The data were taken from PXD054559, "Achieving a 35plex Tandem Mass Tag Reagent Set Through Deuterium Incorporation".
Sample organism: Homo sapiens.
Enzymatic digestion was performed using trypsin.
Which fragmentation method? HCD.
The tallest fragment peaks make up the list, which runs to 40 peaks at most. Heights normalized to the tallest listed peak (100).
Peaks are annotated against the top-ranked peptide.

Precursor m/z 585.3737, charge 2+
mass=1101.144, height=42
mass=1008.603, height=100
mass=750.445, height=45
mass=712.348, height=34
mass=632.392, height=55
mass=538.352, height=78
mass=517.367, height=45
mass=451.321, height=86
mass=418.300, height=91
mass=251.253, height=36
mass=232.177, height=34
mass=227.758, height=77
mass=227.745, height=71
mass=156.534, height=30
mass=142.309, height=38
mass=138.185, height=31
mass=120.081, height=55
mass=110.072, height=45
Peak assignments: no assignments
Match: none found
Measured neutral mass: 1168.733 Da